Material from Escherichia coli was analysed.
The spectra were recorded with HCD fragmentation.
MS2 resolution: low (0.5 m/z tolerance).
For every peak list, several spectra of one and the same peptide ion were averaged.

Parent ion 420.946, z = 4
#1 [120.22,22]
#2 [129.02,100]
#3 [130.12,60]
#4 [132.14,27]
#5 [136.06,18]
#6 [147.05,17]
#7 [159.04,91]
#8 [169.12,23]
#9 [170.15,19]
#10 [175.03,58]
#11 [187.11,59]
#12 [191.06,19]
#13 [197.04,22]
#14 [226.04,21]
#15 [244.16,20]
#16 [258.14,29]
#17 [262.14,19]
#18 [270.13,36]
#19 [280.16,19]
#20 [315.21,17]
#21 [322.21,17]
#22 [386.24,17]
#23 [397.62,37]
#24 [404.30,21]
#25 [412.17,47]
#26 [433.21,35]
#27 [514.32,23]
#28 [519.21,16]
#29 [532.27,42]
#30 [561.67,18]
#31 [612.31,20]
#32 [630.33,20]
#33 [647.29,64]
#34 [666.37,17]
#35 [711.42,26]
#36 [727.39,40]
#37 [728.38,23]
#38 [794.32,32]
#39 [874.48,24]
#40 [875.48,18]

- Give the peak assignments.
  147.05 y1 +K
262.14 y2 +D
532.27 y4 +NR
647.29 y5 +D
794.32 y6 +F
397.62 y6^2
433.21 y7^2 +A
561.67 y10^2 +ADA
280.16 b4^2
630.33 b5 +A
129.02 y1-H2O
244.16 y2-H2O
514.32 y4-H2O
612.31 b5-H2O
727.39 b6-H2O
120.22 immonium F
159.04 immonium W
728.38 b6-H2O 13C

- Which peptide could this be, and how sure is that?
  EWDKADAAFDNRDK
Confidence: almost certain
Other contenders: nothing close

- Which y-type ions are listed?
  y1, y2, y4, y5, y6, y7 and y10.